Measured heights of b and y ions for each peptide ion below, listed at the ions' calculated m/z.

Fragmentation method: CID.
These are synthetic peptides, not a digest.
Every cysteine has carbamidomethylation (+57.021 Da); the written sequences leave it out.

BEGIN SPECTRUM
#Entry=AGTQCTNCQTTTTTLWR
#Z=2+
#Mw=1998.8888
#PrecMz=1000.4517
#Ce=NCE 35
m/z | 相対強度 | 帰属
:--- | :--- | :---
358.172 | 3 | b_4
361.198 | 57 | y_2
474.282 | 54 | y_3
490.264 | 3 | y_8(2+)
518.203 | 7 | b_5
575.330 | 80 | y_4
619.250 | 3 | b_6
634.309 | 2 | y_10(2+)
676.378 | 98 | y_5
691.330 | 3 | y_11(2+)
733.293 | 18 | b_7
741.854 | 7 | y_12(2+)
777.425 | 100 | y_6
821.869 | 18 | y_13(2+)
878.473 | 97 | y_7
885.898 | 15 | y_14(2+)
893.324 | 17 | b_8
936.422 | 41 | y_15(2+)
964.933 | 20 | y_16(2+)
979.521 | 95 | y_8
1021.383 | 13 | b_9
1107.579 | 55 | y_9
1122.430 | 20 | b_10
1223.478 | 11 | b_11
1267.610 | 60 | y_10
1324.526 | 10 | b_12
1381.653 | 51 | y_11
1425.573 | 11 | b_13
1482.701 | 45 | y_12
1526.621 | 5 | b_14
1639.705 | 12 | b_15
1642.731 | 36 | y_13
1825.784 | 12 | b_16
END SPECTRUM

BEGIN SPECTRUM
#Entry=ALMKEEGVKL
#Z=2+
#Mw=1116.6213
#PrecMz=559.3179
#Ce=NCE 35
m/z | 相対強度 | 帰属
:--- | :--- | :---
185.128 | 8 | b_2
260.197 | 34 | y_2
316.169 | 4 | b_3
359.265 | 6 | y_3
401.737 | 8 | y_7(2+)
416.287 | 14 | y_4
429.723 | 6 | b_8(2+)
444.264 | 16 | b_4
467.257 | 59 | y_8(2+)
493.771 | 43 | b_9(2+)
523.799 | 18 | y_9(2+)
545.329 | 12 | y_5
573.307 | 7 | b_5
674.372 | 37 | y_6
702.349 | 14 | b_6
759.371 | 6 | b_7
802.467 | 44 | y_7
858.439 | 100 | b_8
933.507 | 33 | y_8
986.534 | 8 | b_9
END SPECTRUM

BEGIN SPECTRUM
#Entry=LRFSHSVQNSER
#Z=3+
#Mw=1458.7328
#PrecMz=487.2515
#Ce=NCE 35
m/z | 相対強度 | 帰属
:--- | :--- | :---
175.119 | 10 | y_1
253.122 | 5 | y_4(2+)
270.192 | 4 | b_2
304.162 | 4 | y_2
317.151 | 10 | y_5(2+)
321.180 | 40 | b_5(2+)
364.696 | 79 | b_6(2+)
366.685 | 2 | y_6(2+)
391.194 | 36 | y_3
410.201 | 6 | y_7(2+)
414.230 | 42 | b_7(2+)
478.731 | 52 | y_8(2+)
504.293 | 8 | b_4
505.237 | 45 | y_4
535.281 | 11 | b_9(2+)
578.797 | 6 | b_10(2+)
595.781 | 7 | y_10(2+)
633.295 | 100 | y_5
641.352 | 34 | b_5
643.318 | 18 | b_11(2+)
673.832 | 1 | y_11(2+)
728.384 | 11 | b_6
732.363 | 27 | y_6
819.396 | 22 | y_7
827.452 | 8 | b_7
END SPECTRUM

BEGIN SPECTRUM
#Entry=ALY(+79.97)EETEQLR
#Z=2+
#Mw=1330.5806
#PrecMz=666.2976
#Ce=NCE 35
m/z | 相対強度 | 帰属
:--- | :--- | :---
288.203 | 18 | y_2
416.262 | 42 | y_3
428.158 | 53 | b_3
545.304 | 42 | y_4
557.201 | 24 | b_4
574.237 | 22 | y_8(2+)
630.779 | 25 | y_9(2+)
646.352 | 63 | y_5
686.243 | 20 | b_5
775.394 | 44 | y_6
787.291 | 20 | b_6
904.437 | 65 | y_7
916.334 | 15 | b_7
1044.392 | 14 | b_8
1147.467 | 100 | y_8
1157.476 | 28 | b_9
END SPECTRUM

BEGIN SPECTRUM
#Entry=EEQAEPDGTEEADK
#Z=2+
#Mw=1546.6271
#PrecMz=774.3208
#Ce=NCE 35
m/z | 相対強度 | 帰属
:--- | :--- | :---
387.151 | 2 | b_3
458.188 | 2 | b_4
462.219 | 1 | y_4
481.209 | 1 | y_9(2+)
587.231 | 20 | b_5
591.262 | 2 | y_5
645.278 | 6 | y_12(2+)
749.331 | 3 | y_7
961.411 | 100 | y_9
1090.453 | 10 | y_10
1161.491 | 5 | y_11
END SPECTRUM

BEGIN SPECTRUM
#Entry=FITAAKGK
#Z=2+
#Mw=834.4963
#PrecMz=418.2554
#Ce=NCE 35
m/z | 相対強度 | 帰属
:--- | :--- | :---
147.113 | 2 | y_1
204.134 | 1 | y_2
261.160 | 21 | b_2
288.179 | 5 | y_6(2+)
332.229 | 2 | y_3
344.721 | 4 | y_7(2+)
345.203 | 1 | b_7(2+)
362.207 | 5 | b_3
403.266 | 8 | y_4
474.303 | 10 | y_5
504.282 | 1 | b_5
575.351 | 100 | y_6
688.435 | 4 | y_7
689.398 | 2 | b_7
END SPECTRUM

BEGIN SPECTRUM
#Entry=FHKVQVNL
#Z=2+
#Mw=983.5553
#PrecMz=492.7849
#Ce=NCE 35
m/z | 相対強度 | 帰属
:--- | :--- | :---
246.145 | 17 | y_2
256.653 | 9 | b_4(2+)
285.135 | 69 | b_2
345.213 | 10 | y_3
370.216 | 13 | b_6(2+)
413.230 | 22 | b_3
419.251 | 71 | y_7(2+)
427.238 | 100 | b_7(2+)
473.272 | 6 | y_4
512.298 | 10 | b_4
572.340 | 5 | y_5
640.357 | 16 | b_5
700.435 | 89 | y_6
739.425 | 44 | b_6
837.494 | 4 | y_7
853.468 | 5 | b_7
END SPECTRUM

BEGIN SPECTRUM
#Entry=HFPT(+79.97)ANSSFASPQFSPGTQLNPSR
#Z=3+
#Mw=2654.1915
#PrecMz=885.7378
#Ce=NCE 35
m/z | 相対強度 | 帰属
:--- | :--- | :---
262.151 | 4 | y_2
282.104 | 3 | b_4(2+)
285.135 | 2 | b_2
317.623 | 1 | b_5(2+)
359.204 | 36 | y_3
374.644 | 7 | b_6(2+)
382.187 | 9 | b_3
408.222 | 7 | y_7(2+)
418.160 | 3 | b_7(2+)
461.676 | 5 | b_8(2+)
473.247 | 24 | y_4
485.259 | 40 | y_9(2+)
528.775 | 19 | y_10(2+)
535.211 | 11 | b_9(2+)
563.201 | 8 | b_4
570.729 | 15 | b_10(2+)
586.331 | 24 | y_5
602.309 | 22 | y_11(2+)
614.245 | 26 | b_11(2+)
634.238 | 18 | b_5
662.772 | 11 | b_12(2+)
666.339 | 14 | y_12(2+)
714.389 | 96 | y_6
726.801 | 30 | b_13(2+)
748.281 | 15 | b_6
758.381 | 36 | y_14(2+)
793.900 | 32 | y_15(2+)
800.335 | 100 | b_14(2+)
815.437 | 13 | y_7
835.313 | 44 | b_7
843.851 | 24 | b_15(2+)
867.434 | 91 | y_16(2+)
872.458 | 16 | y_8
892.377 | 4 | b_16(2+)
910.950 | 14 | y_17(2+)
920.888 | 7 | b_17(2+)
922.345 | 4 | b_8
954.466 | 19 | y_18(2+)
969.511 | 85 | y_9
971.412 | 18 | b_18(2+)
1011.487 | 12 | y_19(2+)
1035.441 | 13 | b_19(2+)
1047.006 | 5 | y_20(2+)
1056.543 | 35 | y_10
1069.414 | 10 | b_9
1091.983 | 20 | b_20(2+)
1140.451 | 46 | b_10
1149.005 | 63 | b_21(2+)
1186.039 | 14 | y_22(2+)
1197.531 | 7 | b_22(2+)
1203.612 | 14 | y_11
1227.483 | 31 | b_11
1241.047 | 10 | b_23(2+)
1259.574 | 4 | y_23(2+)
1324.536 | 7 | b_12
1331.670 | 6 | y_12
1428.723 | 11 | y_13
1452.594 | 6 | b_13
1515.755 | 2 | y_14
1586.792 | 1 | y_15
1599.663 | 5 | b_14
1686.695 | 4 | b_15
END SPECTRUM

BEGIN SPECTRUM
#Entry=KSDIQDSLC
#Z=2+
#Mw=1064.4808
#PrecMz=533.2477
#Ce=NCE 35
m/z | 相対強度 | 帰属
:--- | :--- | :---
179.048 | 43 | y_1
292.133 | 12 | y_2
331.161 | 2 | b_3
379.165 | 7 | y_3
444.245 | 20 | b_4
494.192 | 19 | y_4
572.304 | 20 | b_5
622.250 | 17 | y_5
687.331 | 12 | b_6
735.334 | 2 | y_6
774.363 | 14 | b_7
887.447 | 100 | b_8
937.393 | 1 | y_8
END SPECTRUM

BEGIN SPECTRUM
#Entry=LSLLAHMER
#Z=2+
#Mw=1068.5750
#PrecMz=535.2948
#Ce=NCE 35
m/z | 相対強度 | 帰属
:--- | :--- | :---
175.119 | 7 | y_1
201.123 | 7 | b_2
286.634 | 4 | y_4(2+)
304.162 | 4 | y_2
314.207 | 13 | b_3
322.153 | 4 | y_5(2+)
378.695 | 11 | y_6(2+)
427.292 | 100 | b_4
435.202 | 65 | y_3
478.753 | 39 | y_8(2+)
498.329 | 4 | b_5
572.261 | 54 | y_4
635.388 | 9 | b_6
643.298 | 80 | y_5
756.382 | 35 | y_6
766.428 | 7 | b_7
869.466 | 13 | y_7
895.471 | 9 | b_8
956.498 | 4 | y_8
END SPECTRUM

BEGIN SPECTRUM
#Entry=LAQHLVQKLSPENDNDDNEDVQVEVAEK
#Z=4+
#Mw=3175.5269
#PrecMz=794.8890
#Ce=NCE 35
m/z | 相対強度 | 帰属
:--- | :--- | :---
276.155 | 3 | y_2
347.193 | 17 | y_3
401.719 | 7 | y_7(2+)
446.261 | 16 | y_4
451.253 | 8 | y_8(2+)
459.780 | 2 | b_8(2+)
508.767 | 2 | y_9(2+)
516.322 | 10 | b_9(2+)
559.838 | 37 | b_10(2+)
573.288 | 2 | y_10(2+)
575.304 | 51 | y_5
601.639 | 2 | b_16(3+)
630.309 | 5 | y_11(2+)
639.982 | 3 | b_17(3+)
662.398 | 3 | b_6
672.885 | 6 | b_12(2+)
674.372 | 61 | y_6
677.996 | 4 | b_18(3+)
687.823 | 3 | y_12(2+)
721.010 | 74 | b_19(3+)
729.907 | 7 | b_13(2+)
745.336 | 1 | y_13(2+)
759.352 | 66 | b_20(3+)
787.420 | 4 | b_14(2+)
802.430 | 36 | y_7
835.061 | 41 | b_22(3+)
844.442 | 3 | b_15(2+)
868.084 | 67 | b_23(3+)
901.499 | 27 | y_8
911.098 | 46 | b_24(3+)
918.552 | 2 | b_8
944.121 | 49 | b_25(3+)
959.469 | 26 | b_17(2+)
967.800 | 28 | b_26(3+)
998.143 | 5 | y_26(3+)
1010.814 | 1 | b_27(3+)
1016.526 | 52 | y_9
1021.822 | 4 | y_27(3+)
1029.940 | 4 | y_18(2+)
1031.636 | 3 | b_9
1081.011 | 25 | b_19(2+)
1118.668 | 3 | b_10
1129.998 | 13 | y_20(2+)
1138.525 | 100 | b_20(2+)
1145.568 | 5 | y_10
1188.059 | 33 | b_21(2+)
1252.088 | 14 | b_22(2+)
1301.623 | 1 | b_23(2+)
1366.144 | 6 | b_24(2+)
END SPECTRUM

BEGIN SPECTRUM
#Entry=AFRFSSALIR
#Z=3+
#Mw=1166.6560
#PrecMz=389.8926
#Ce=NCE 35
m/z | 相対強度 | 帰属
:--- | :--- | :---
175.119 | 6 | y_1
201.147 | 20 | y_3(2+)
219.113 | 6 | b_2
236.666 | 16 | y_4(2+)
280.182 | 18 | y_5(2+)
288.203 | 73 | y_2
305.161 | 24 | b_5(2+)
323.698 | 2 | y_6(2+)
348.677 | 26 | b_6(2+)
375.214 | 36 | b_3
384.195 | 27 | b_7(2+)
401.287 | 100 | y_3
440.737 | 24 | b_8(2+)
472.324 | 41 | y_4
475.283 | 67 | y_8(2+)
497.279 | 1 | b_9(2+)
522.282 | 4 | b_4
548.817 | 26 | y_9(2+)
559.356 | 22 | y_5
609.314 | 16 | b_5
646.388 | 2 | y_6
696.346 | 14 | b_6
767.383 | 13 | b_7
880.468 | 1 | b_8
END SPECTRUM